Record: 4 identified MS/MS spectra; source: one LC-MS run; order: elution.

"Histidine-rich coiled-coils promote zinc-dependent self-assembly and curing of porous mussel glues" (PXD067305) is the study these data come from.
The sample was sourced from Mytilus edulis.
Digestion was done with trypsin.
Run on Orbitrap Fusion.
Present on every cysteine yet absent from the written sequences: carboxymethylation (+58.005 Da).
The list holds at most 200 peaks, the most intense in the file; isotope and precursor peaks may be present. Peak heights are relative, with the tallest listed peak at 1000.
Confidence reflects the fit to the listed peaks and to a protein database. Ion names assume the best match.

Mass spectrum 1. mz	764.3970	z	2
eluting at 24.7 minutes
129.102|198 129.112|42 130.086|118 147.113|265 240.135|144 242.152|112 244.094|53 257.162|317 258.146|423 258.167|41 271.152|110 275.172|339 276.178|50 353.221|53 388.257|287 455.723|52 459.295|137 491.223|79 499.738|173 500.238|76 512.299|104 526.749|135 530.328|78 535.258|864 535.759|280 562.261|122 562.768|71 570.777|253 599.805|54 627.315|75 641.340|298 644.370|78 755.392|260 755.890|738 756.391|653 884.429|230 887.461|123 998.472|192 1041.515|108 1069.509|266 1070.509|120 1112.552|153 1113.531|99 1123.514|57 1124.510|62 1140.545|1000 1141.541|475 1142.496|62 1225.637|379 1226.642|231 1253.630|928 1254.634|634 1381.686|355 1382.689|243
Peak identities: y1-H2O at 129.102; y1-NH3 at 130.086; y1 at 147.113; int(QL) at 242.152; int(EN) at 244.094; y2-H2O at 257.162; y2-NH3 at 258.146; y2-H2O M+1 at 258.167; b2 at 271.152; y2 at 275.172; y2 M+1 at 276.178; y3 at 388.257; y4 at 459.295; b8-NH3 2+ at 491.223; b8 2+ at 499.738; b8 2+ M+1 at 500.238; b4 at 512.299; b9-NH3 2+ at 526.749; y5 at 530.328; b9 2+ at 535.258; b9 2+ M+1 at 535.759; b10-NH3 2+ at 562.261; b10-NH3 2+ M+1 at 562.768; b10 2+ at 570.777; b11 2+ at 627.315; b5 at 641.340; y6 at 644.370; b6 at 755.392; parent-NH3 2+ at 755.890; parent-NH3 2+ M+1 at 756.391; b7 at 884.429; y8 at 887.461; b8 at 998.472; a9 at 1041.515; b9 at 1069.509; b9 M+1 at 1070.509; y10-NH3 at 1112.552; b10-NH3 at 1123.514; b10-NH3 M+1 at 1124.510; b10 at 1140.545; b10 M+1 at 1141.541; a11 at 1225.637; a11 M+1 at 1226.642; b11 at 1253.630; b11 M+1 at 1254.634; b12 at 1381.686; b12 M+1 at 1382.689
Likeliest peptide: NRQLENENAALQK - 0.99
Modified residues: none | From protein: Paramyosin (MEDL_24660, A0A8S3RM96)

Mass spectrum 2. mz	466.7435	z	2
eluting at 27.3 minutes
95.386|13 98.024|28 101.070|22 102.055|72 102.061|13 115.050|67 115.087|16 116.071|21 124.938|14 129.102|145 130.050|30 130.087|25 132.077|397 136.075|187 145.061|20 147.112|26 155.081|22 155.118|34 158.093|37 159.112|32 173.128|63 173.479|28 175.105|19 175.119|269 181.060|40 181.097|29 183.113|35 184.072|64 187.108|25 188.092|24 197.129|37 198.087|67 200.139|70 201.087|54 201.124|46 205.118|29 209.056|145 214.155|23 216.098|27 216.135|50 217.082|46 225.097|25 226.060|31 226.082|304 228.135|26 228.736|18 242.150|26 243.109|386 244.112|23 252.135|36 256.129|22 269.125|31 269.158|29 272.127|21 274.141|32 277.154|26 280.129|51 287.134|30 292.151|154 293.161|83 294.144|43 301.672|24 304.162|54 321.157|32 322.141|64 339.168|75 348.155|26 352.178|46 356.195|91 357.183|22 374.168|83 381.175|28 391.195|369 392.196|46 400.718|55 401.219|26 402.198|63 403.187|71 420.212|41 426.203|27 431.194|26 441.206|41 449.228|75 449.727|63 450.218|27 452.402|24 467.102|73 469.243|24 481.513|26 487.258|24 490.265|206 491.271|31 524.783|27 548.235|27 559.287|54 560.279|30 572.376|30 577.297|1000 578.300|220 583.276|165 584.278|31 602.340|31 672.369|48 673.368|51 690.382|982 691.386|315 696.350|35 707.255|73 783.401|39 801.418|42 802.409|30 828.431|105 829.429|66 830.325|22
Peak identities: Imm-Q at 101.070; Imm-E at 102.055; y1-NH3 at 158.093; int(SV-CO) at 159.112; int(LS-CO) at 173.128; y1 at 175.119; int(LS-H2O) at 183.113; int(SV) at 187.108; int(LS) at 201.124; int(QL-CO) at 214.155; int(SE) at 217.082; b2-H2O at 225.097; b2-NH3 at 226.082; int(QL) at 242.150; b2 at 243.109; b2 M+1 at 244.112; int(SVS-H2O) at 256.129; int(SVS) at 274.141; y2-NH3 at 287.134; y2 at 304.162; b3-NH3 at 339.168; b3 at 356.195; y3-NH3 at 374.168; y3 at 391.195; y3 M+1 at 392.196; y7-H2O 2+ at 400.718; y7-H2O 2+ M+1 at 401.219; int(SVSE) at 403.187; b4-NH3 at 426.203; y4 at 490.265; y4 M+1 at 491.271; y5-H2O at 559.287; y5 at 577.297; y5 M+1 at 578.300; y6-H2O at 672.369; y6 at 690.382; y6 M+1 at 691.386; y7-NH3 at 801.418
Likeliest peptide: NQLSVSER - 0.99
Modified residues: none | From protein: Paramyosin (MEDL_24660, A0A8S3RM96)

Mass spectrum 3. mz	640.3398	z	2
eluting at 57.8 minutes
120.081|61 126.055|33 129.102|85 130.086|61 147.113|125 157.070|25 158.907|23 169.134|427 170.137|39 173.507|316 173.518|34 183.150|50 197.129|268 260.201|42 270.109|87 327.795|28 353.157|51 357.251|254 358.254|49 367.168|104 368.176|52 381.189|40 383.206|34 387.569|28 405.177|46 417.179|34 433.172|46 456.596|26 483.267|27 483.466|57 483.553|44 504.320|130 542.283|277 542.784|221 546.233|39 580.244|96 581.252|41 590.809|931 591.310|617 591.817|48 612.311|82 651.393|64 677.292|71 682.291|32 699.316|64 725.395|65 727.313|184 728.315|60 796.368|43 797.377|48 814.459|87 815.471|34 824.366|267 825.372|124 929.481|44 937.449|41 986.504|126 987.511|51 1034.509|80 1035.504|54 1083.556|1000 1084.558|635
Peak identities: Imm-F at 120.081; y1-H2O at 129.102; y1-NH3 at 130.086; y1 at 147.113; a2 at 169.134; a2 M+1 at 170.137; b2 at 197.129; y2 at 260.201; int(PGD) at 270.109; y3 at 357.251; y3 M+1 at 358.254; int(PGDY) at 433.172; y4 at 504.320; y9 2+ at 542.283; y9 2+ M+1 at 542.784; int(PGDYF) at 580.244; int(PGDYF) M+1 at 581.252; y10 2+ at 590.809; y10 2+ M+1 at 591.310; y10 2+ M+2 at 591.817; y5 at 651.393; int(PPGDYF) at 677.292; int(PGDYFF) at 727.313; int(PGDYFF) M+1 at 728.315; y6 at 814.459; y7 at 929.481; y8 at 986.504; y8 M+1 at 987.511; y9 at 1083.556; y9 M+1 at 1084.558
Likeliest peptide: VPPGDYFFPIK - 0.99
Modified residues: none

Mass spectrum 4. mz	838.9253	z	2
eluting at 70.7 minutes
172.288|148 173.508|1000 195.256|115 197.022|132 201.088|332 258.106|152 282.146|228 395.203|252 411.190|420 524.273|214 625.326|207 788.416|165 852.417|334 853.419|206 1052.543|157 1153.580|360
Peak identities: int(AE) at 201.088; b3 at 282.146; y3 at 395.203; b4 at 411.190; b5 at 524.273; b6 at 625.326; y7-CH4SO at 788.416; y7 at 852.417; y7 M+1 at 853.419; y9 at 1052.543; y10 at 1153.580
Likeliest peptide: [-17.0265]-QVAELTSITDQLTM[+15.9949]K - 0.90
Modified residues: cyclisation to pyroglutamate on the N-terminus and oxidation on M14 | From protein: Paramyosin (MEDL_24660, A0A8S3RM96)